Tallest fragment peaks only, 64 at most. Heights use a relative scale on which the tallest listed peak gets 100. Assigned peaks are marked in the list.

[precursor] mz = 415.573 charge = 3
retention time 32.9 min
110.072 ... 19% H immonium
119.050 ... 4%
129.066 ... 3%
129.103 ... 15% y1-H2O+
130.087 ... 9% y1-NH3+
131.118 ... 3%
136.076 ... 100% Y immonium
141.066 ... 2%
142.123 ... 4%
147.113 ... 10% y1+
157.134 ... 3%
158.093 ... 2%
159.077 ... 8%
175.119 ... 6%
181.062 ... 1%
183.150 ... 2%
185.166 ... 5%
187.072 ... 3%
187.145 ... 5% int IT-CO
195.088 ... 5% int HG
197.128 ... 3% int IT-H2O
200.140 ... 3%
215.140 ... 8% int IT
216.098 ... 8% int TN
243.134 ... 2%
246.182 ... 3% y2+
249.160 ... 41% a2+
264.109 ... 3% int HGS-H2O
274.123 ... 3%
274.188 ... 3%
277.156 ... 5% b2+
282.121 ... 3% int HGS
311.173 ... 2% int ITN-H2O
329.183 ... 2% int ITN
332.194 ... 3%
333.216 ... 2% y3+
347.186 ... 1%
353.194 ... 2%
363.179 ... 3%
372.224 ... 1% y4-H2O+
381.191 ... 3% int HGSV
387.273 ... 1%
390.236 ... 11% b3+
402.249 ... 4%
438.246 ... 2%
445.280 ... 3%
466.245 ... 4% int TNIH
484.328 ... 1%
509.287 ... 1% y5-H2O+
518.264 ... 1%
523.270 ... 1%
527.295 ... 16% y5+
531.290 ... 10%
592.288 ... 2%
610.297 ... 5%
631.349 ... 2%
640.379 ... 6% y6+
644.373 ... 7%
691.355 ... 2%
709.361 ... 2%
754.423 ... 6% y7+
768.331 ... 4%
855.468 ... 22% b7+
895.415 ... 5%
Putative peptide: LYITNIHGSVK - secure
Chemical formula: C57H93N15O16 | Explained intensity: 72% | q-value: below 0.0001 | Measured neutral mass: 1243.697 Da

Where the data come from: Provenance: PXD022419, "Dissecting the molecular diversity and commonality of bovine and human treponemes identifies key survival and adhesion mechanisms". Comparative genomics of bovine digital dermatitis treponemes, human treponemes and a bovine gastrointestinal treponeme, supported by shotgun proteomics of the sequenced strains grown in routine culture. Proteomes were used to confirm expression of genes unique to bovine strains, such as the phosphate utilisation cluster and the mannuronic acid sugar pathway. Recorded for this sample: material: cell pellet. The peptides come from proteins digested with trypsin. Measured on Q Exactive.